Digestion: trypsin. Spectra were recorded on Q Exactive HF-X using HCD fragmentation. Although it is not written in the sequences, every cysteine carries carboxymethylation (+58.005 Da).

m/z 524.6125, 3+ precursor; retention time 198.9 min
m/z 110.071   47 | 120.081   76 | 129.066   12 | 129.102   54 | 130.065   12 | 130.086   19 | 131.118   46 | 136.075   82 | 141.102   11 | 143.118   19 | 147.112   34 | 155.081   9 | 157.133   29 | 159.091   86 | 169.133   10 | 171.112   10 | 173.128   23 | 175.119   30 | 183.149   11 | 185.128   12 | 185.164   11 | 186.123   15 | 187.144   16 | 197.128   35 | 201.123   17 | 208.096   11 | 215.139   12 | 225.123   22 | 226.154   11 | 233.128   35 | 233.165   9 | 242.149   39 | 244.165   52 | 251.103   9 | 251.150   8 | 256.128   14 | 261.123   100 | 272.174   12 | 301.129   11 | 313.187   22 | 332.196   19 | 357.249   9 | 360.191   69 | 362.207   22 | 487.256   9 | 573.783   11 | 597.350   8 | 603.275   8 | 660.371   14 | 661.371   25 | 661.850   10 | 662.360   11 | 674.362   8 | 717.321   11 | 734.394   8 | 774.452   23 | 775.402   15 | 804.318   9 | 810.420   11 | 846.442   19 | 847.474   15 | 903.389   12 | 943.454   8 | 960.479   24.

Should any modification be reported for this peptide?
The answer is no.

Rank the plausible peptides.
  LQALWNACEKLPK (almost certain, 99%)

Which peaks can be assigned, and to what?
ion	m/z
y1-H2O	129.102
y1-NH3	130.086
y1	147.112
Imm-W	159.091
b2-NH3	225.123
y2-H2O	226.154
b2	242.149
y2	244.165
b3	313.187
y3	357.249
y9(2+)	573.783
y6	775.402
y7	846.442
y8-NH3	943.454
y8	960.479

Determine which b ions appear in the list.
b2 and b3.

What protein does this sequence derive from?
Rho GTPase-activating protein 44 (Arhgap44, Q5SSM3, Mus musculus), residues 360 to 372 (not unique: other genes encoding it, 1).

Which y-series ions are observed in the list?
y1, y2, y3, y6, y7, y8 and y9.

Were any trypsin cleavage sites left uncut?
The peptide has 1, after K10.